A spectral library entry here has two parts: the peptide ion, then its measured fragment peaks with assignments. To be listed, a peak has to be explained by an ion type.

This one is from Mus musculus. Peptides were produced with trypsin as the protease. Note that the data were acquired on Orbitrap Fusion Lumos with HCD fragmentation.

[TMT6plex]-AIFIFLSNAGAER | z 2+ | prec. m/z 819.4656
120.081; 21 [immonium F]
175.119; 56 [y1]
230.170; 88 [cleaved tag]
273.212; 40 [a1]
301.207; 100 [b1]
386.296; 23 [a2]
414.291; 58 [b2]
533.366; 11 [a3]
561.360; 54 [b3]
674.444; 35 [b4]
704.333; 11 [y7]
817.415; 19 [y8]
821.512; 33 [b5]
934.595; 11 [b6]
964.484; 30 [y9]
1077.569; 22 [y10]
1224.637; 23 [y11]
1337.722; 10 [y12]
Confidence in the match: 99%

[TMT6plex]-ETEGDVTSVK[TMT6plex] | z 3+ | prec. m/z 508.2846
159.113; 7 [int(SV-CO)]
161.092; 3 [int(TS-CO)]
171.076; 2 [int(TS-H2O)]
187.108; 2 [int(SV)]
189.087; 2 [int(TS)]
201.123; 5 [int(VT)]
230.170; 14 [cleaved tag]
331.218; 2 [a1]
359.213; 6 [b1]
376.276; 58 [y1]
460.261; 7 [b2]
475.344; 26 [y2]
561.308; 3 [a3]
562.376; 33 [y3]
589.303; 10 [b3]
646.324; 11 [b4]
663.424; 16 [y4]
743.341; 3 [b5-H2O]
761.351; 100 [b5]
832.423; 2 [a6]
860.419; 8 [b6]
Confidence in the match: 99%

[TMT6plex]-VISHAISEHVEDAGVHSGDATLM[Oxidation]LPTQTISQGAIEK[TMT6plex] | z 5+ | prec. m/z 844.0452
230.170; 21 [cleaved tag]
327.166; 18 [int(PTQ)]
369.229; 16 [b5++]
376.276; 54 [y1]
505.318; 87 [y2]
588.341; 12 [y9++]
602.338; 36 [b9++]
618.402; 60 [y3]
651.872; 23 [b10++]
689.439; 27 [y4]
724.029; 25 [b19+++]
737.451; 16 [b5]
746.461; 100 [y5]
747.708; 20 [b20+++]
773.907; 33 [b12++]
781.390; 25 [b21+++]
781.725; 49 [b21+++ isotope]
819.085; 21 [b22+++]
837.936; 30 [b14++]
850.534; 14 [b6]
857.493; 14 [y6-NH3]
868.097; 37 [b23+++]
868.432; 96 [b23+++ isotope]
874.519; 17 [y6]
887.470; 26 [b15++]
961.551; 73 [y7]
1066.608; 20 [b8]
1085.540; 15 [b19++]
1086.042; 23 [b19++ isotope]
1162.579; 13 [b21-H2O++]
1163.078; 21 [b21-H2O++ isotope]
Confidence in the match: 99%

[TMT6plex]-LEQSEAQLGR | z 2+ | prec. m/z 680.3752
158.092; 17 [y1-NH3]
175.119; 42 [y1]
215.114; 19 [y2-NH3]
230.170; 90 [cleaved tag]
315.260; 33 [a1]
328.198; 16 [y3-NH3]
343.254; 37 [b1]
345.225; 12 [y3]
444.302; 15 [a2]
472.297; 46 [b2]
544.321; 62 [y5]
600.356; 39 [b3]
669.377; 14 [b4-H2O]
671.371; 20 [prec-H2O++]
671.863; 21 [prec-NH3++]
687.387; 34 [b4]
760.395; 32 [y7]
788.435; 25 [a5]
816.430; 100 [b5]
859.473; 12 [a6]
870.443; 13 [b6-NH3]
871.427; 14 [y8-NH3]
887.467; 76 [b6]
888.454; 64 [y8]
987.530; 20 [a7]
999.484; 14 [y9-H2O]
1015.526; 89 [b7]
1017.496; 98 [y9]
1128.609; 15 [b8]
Confidence in the match: 99%

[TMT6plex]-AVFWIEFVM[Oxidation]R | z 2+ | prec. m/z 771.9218
120.081; 9 [immonium F]
175.119; 13 [y1]
230.170; 25 [cleaved tag]
273.212; 8 [a1]
301.207; 21 [b1]
372.280; 6 [a2]
400.275; 15 [b2]
504.292; 10 [y4-CH4SO]
519.349; 6 [a3]
547.344; 21 [b3]
633.335; 4 [y5-CH4SO]
705.427; 6 [a4]
733.423; 28 [b4]
739.921; 100 [prec-CH4SO++]
746.420; 7 [y6-CH4SO]
818.511; 3 [a5]
846.507; 17 [b5]
932.498; 11 [y7-CH4SO]
947.555; 3 [a6]
975.549; 34 [b6]
1079.567; 19 [y8-CH4SO]
1094.622; 8 [a7]
1122.617; 13 [b7]
1178.634; 14 [y9-CH4SO]
1193.691; 5 [a8]
1221.680; 3 [b8]
Confidence in the match: 98%

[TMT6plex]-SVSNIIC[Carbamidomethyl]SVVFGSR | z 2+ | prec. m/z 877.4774
175.119; 30 [y1]
230.170; 89 [cleaved tag]
289.207; 18 [a1]
317.202; 60 [b1]
388.276; 27 [a2]
416.270; 36 [b2]
449.214; 18 [y4-NH3]
503.302; 25 [b3]
565.309; 18 [y5]
617.345; 76 [b4]
702.433; 28 [a5]
730.429; 86 [b5]
843.512; 57 [b6]
868.470; 32 [prec-H2O++]
911.440; 45 [y8]
1003.542; 20 [b7]
1024.524; 62 [y9]
1072.563; 25 [b8-H2O]
1090.574; 26 [b8]
1137.606; 26 [y10]
1251.652; 31 [y11]
1288.711; 30 [b10]
1338.681; 100 [y12]
1437.748; 39 [y13]
Confidence in the match: 99%